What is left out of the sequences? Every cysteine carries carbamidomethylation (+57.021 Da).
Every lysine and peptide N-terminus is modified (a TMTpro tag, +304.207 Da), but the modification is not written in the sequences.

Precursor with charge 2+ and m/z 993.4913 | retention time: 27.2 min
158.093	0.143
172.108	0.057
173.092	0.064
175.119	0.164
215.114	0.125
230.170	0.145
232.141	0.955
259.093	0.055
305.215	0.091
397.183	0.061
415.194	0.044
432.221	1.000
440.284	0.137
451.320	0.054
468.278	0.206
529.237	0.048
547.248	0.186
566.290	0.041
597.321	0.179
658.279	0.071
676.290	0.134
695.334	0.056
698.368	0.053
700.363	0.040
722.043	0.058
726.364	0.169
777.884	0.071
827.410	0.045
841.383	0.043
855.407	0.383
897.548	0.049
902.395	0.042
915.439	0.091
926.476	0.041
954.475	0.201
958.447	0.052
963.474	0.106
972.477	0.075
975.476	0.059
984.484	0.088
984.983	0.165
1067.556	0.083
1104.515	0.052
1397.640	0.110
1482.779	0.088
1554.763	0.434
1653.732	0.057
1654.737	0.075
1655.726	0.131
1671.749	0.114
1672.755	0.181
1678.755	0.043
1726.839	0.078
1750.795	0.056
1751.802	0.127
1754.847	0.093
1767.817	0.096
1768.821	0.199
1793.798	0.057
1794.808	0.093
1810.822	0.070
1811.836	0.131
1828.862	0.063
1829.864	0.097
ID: YEEEVLSREDAEGR (confidence 0.99)
Molecular formula: C77[13C]7H133N21[15N]2O32
Calculated monoisotopic mass: 1984.9663 Da
Intensity explained: 67%
Backbone bonds with an ion: 11 of 13
Organism: Rattus norvegicus
Observed mass: 1984.968 Da
Fragment annotation: [(175.119, "y1"), (232.141, "y2"), (432.221, "y4"), (547.248, "y5"), (676.290, "y6"), (566.290, "y10(2+)"), (695.334, "y12(2+)"), (468.278, "b1"), (597.321, "b2"), (726.364, "b3"), (855.407, "b4"), (954.475, "b5"), (1067.556, "b6"), (1554.763, "b10"), (777.884, "b10(2+)"), (1754.847, "b12"), (158.093, "y1-NH3"), (215.114, "y2-NH3"), (415.194, "y4-NH3"), (529.237, "y5-H2O"), (658.279, "y6-H2O"), (902.395, "y8-NH3"), (440.284, "a1"), (698.368, "a3"), (827.410, "a4"), (926.476, "a5"), (1726.839, "a12"), (984.484, "precursor-H2O(2+)"), (984.983, "precursor-NH3(2+)"), (259.093, "internal EE"), (305.215, "intact tag")]

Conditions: The sample is from Rattus norvegicus. The sample: material: whole brain. The protein sample was treated with trypsin for digestion. The measurements used Orbitrap Fusion as the mass spectrometer and HCD for fragmentation.